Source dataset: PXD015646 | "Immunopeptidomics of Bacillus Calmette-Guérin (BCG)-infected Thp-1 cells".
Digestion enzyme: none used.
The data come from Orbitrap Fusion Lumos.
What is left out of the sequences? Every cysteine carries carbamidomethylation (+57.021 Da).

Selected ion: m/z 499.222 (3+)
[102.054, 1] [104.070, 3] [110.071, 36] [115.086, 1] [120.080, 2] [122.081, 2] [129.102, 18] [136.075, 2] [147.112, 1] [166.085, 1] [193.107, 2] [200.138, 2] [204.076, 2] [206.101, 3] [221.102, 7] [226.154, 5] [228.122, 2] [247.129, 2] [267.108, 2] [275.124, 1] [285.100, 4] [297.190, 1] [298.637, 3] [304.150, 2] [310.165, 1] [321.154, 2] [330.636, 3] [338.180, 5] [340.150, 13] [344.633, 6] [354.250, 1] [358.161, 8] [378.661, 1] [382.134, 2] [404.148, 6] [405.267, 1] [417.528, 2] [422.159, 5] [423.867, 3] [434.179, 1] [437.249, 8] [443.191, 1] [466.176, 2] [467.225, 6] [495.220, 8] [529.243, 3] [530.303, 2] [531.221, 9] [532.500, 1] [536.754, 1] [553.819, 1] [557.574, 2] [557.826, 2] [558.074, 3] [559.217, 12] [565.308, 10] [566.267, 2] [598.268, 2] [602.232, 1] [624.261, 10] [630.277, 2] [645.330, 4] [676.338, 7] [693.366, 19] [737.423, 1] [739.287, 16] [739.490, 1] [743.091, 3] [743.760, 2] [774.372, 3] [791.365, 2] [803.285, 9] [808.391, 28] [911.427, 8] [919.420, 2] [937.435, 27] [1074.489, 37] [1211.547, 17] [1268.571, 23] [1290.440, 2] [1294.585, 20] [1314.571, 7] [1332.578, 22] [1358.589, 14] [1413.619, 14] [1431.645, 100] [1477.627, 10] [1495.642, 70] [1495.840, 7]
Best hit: HM(ox)HHEDQQVRY, 0.99
Modifications: oxidation on M2; Molecular formula: C62H90N22O20S; Calculated mass: 1494.6422 Da; Bond coverage: 10 of 10; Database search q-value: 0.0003; Protein: V-type proton ATPase subunit H (ATP6V1H, Q9UI12); Location: 440-450; Measured neutral mass: 1494.644 Da; Order taken from the database: none
Annotation:
imm(E) 102.054
imm(H) 110.071
imm(Y) 136.075
b2-CH4SO 221.102
b2 285.100
y2-NH3 321.154
y2 338.180
b5++ 344.633
b3-CH4SO 358.161
int(HED) 382.134
b3-H2O 404.148
b3 422.159
y3 437.249
b7++ 466.176
b4-CH4SO 495.220
a4 531.221
b4 559.217
y4 565.308
b5-CH4SO 624.261
y5-NH3 676.338
y5 693.366
b6-CH4SO 739.287
y6-NH3 791.365
b6 803.285
y6 808.391
y7-H2O 919.420
y7 937.435
y8 1074.489
y9 1211.547
y10-CH4SO 1294.585
b10 1314.571
y10 1358.589
parent 1495.642